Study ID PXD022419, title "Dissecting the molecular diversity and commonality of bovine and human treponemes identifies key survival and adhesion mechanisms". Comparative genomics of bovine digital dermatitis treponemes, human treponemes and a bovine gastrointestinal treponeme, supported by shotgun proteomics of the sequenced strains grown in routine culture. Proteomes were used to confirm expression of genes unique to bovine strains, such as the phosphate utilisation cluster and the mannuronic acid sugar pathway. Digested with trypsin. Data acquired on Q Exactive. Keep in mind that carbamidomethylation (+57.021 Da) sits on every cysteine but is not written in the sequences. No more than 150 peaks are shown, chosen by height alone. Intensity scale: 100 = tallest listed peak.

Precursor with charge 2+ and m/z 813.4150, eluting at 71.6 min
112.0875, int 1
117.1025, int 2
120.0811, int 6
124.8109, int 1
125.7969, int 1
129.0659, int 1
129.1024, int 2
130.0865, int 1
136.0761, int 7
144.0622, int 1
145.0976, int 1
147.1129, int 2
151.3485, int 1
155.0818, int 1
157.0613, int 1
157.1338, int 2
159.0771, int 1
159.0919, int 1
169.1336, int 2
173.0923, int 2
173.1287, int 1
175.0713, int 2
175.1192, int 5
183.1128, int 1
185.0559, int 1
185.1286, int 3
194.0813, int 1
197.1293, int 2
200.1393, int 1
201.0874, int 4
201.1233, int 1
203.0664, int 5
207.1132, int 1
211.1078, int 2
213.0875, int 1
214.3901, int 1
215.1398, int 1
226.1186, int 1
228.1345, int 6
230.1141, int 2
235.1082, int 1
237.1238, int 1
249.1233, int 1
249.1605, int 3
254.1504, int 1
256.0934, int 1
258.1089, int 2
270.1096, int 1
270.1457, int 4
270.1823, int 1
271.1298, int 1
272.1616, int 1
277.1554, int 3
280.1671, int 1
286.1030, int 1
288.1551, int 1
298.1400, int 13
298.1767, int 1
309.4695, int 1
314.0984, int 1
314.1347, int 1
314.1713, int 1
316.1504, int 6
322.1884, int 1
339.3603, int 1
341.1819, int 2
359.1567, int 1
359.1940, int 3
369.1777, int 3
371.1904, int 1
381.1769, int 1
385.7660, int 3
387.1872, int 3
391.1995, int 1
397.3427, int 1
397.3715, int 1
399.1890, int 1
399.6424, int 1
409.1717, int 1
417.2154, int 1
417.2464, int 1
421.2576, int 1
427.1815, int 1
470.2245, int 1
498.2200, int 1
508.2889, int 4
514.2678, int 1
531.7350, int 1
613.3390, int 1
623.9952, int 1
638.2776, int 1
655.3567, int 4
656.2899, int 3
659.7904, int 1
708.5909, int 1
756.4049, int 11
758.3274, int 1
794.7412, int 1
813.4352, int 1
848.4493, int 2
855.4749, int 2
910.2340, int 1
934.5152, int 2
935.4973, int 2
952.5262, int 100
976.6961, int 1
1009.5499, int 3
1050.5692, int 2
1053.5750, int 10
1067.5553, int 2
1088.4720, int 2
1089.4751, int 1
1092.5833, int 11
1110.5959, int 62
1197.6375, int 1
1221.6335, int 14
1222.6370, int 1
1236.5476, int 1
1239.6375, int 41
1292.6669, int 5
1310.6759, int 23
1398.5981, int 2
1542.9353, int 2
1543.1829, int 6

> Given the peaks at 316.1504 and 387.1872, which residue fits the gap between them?
A difference of 71.0368 is observed; it matches alanine (A), residue mass 71.0371.

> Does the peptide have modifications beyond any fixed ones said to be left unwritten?
Yes. The peptide carries the following: deamidation on N1.

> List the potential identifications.
  N(deam)SLAEGTPVTFSVFR: very high, 98%

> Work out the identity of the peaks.
immonium R-NH3: 112.0875
immonium F: 120.0811
int LA-CO: 157.1338
int GT: 159.0771
int PV-CO: 169.1336
int AE-CO: 173.0923
int SL-CO: 173.1287
a2: 175.0713
y1: 175.1192
int SL-H2O: 183.1128
b2-H2O: 185.0559
int LA: 185.1286
int PV: 197.1293
int AE: 201.0874
int SL: 201.1233
b2: 203.0664
int FS-CO: 207.1132
int FS: 235.1082
int TF: 249.1233
int SLA-H2O: 254.1504
int AEG: 258.1089
int SLA: 272.1616
int TPV-H2O: 280.1671
a3: 288.1551
b3-H2O: 298.1400
int TPV: 298.1767
int LAE: 314.1713
b3: 316.1504
y2: 322.1884
int AEGT: 359.1567
a4: 359.1940
b4-H2O: 369.1777
int LAEG: 371.1904
b4: 387.1872
y3: 421.2576
b5-H2O: 498.2200
y4: 508.2889
y5: 655.3567
b7-H2O: 656.2899
y6: 756.4049
y7: 855.4749
y8-H2O: 934.5152
y8-NH3: 935.4973
y8: 952.5262
y9: 1053.5750
y10-H2O: 1092.5833
y10: 1110.5959
y11-H2O: 1221.6335
y11-H2O M+1: 1222.6370
y11: 1239.6375
y12-H2O: 1292.6669
y12: 1310.6759

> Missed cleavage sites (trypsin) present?
None present.

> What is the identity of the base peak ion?
Assignment for m/z 952.5262: y8, i.e. the last 8 residues (PVTFSVFR), charge 1+.

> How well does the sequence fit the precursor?
Since the calculated m/z is 813.4121, the error works out to +3.5 ppm.